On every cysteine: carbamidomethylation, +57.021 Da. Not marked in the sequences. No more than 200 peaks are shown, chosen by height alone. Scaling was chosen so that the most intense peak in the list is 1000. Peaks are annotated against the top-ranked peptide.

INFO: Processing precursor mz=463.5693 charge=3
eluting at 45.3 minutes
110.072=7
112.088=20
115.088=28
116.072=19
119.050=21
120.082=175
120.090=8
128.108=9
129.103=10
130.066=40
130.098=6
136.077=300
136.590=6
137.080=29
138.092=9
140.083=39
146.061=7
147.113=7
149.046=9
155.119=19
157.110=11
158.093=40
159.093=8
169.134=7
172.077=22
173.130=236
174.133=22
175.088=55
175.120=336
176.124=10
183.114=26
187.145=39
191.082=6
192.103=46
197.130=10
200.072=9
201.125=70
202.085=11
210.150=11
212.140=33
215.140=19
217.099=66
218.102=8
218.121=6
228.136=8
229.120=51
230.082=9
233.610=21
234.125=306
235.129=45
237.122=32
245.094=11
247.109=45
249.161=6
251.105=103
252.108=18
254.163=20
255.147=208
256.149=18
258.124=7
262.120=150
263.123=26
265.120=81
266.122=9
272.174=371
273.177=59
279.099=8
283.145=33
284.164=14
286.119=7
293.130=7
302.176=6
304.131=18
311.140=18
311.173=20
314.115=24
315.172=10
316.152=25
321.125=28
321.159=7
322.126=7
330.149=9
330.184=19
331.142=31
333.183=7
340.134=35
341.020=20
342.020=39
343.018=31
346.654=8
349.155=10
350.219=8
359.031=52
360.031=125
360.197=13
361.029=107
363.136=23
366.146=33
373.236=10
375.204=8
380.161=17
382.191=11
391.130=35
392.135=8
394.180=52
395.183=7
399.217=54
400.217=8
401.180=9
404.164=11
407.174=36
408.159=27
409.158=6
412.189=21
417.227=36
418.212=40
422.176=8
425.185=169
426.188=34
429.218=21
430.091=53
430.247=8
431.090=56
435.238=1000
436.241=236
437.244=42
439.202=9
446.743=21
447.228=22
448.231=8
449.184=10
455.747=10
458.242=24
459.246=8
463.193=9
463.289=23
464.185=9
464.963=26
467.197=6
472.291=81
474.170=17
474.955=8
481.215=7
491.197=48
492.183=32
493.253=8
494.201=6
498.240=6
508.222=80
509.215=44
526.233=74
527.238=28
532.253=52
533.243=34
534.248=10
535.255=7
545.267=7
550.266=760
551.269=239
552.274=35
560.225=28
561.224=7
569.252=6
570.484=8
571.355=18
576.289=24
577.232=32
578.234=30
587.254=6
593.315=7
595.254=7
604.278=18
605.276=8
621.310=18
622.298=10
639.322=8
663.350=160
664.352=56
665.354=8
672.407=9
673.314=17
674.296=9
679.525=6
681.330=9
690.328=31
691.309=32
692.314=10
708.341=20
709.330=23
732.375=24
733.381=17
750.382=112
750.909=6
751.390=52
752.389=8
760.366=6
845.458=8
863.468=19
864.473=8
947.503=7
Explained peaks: y1 +R = 175.12; y2 +P = 272.17; y2 2+ = 136.59; y3 +Y = 435.24; y3 2+ = 218.12; y4 +D = 550.27; y5 +I = 663.35; y6 +S = 750.38; y7 +L = 863.47; b2 +NF = 262.12; b3 +Y = 425.19; b4 +T = 526.23; b5 +L = 639.32; y1-H2O = 157.11; y1-NH3 = 158.09; y2-H2O = 254.16; y2-NH3 = 255.15; y3-H2O = 417.23; y3-NH3 = 418.21; y4-H2O = 532.25; y4-NH3 = 533.24; y6-H2O = 732.38; y7-H2O = 845.46; b2-NH3 = 245.09; b3-H2O = 407.17; b3-NH3 = 408.16; b4-H2O = 508.22; b5-H2O = 621.31; b5-NH3 = 622.30; b6-H2O = 708.34; b6-NH3 = 709.33; a2 = 234.13; a4 = 498.24; int LS-CO = 173.13; int LS-H2O = 183.11; int TL-CO = 187.15; int TL-H2O = 197.13; int LS = 201.13; int TL = 215.14; int ID = 229.12; int YT-H2O = 247.11; int DY-CO = 251.11; int YT = 265.12; int DY = 279.10; int FY-CO = 283.15; int TLS-H2O = 284.16; int TLS = 302.18; int FY = 311.14; int SID = 316.15; int FYT-H2O = 394.18; int FYT = 412.19; imm R-NH3 = 112.09; imm F = 120.08; imm Y = 136.08; imm Y M+1 = 137.08; int LS-CO M+1 = 174.13; y1 M+1 = 176.12; a2 M+1 = 235.13; int DY-CO M+1 = 252.11; y2-NH3 M+1 = 256.15; b2 M+1 = 263.12; int YT M+1 = 266.12; y2 M+1 = 273.18; int FYT-H2O M+1 = 395.18; b3 M+1 = 426.19; y3 M+1 = 436.24; y3 M+2 = 437.24; b4 M+1 = 527.24; y4-NH3 M+1 = 534.25; y4-NH3 M+2 = 535.26; y4 M+1 = 551.27; y4 M+2 = 552.27; y5 M+1 = 664.35; y5 M+2 = 665.35; y6-H2O M+1 = 733.38; y6 M+1 = 751.39; y6 M+2 = 752.39; y7 M+1 = 864.47
First choice: NFYTLSIDYPR (confidence 99%)
Mods: none | Error: +6.4 ppm | Bond coverage: 9 of 10 | Source protein: Probable inactive ribonuclease-like protein 13 (RNASE13, Q5GAN3) | Protein positions: 31-41 | Neutral mass: 1387.686 Da | Order taken from the database: N1-F2

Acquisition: The origin of the sample is Homo sapiens. The protein sample was treated with trypsin for digestion. MS2 fragmentation method: HCD.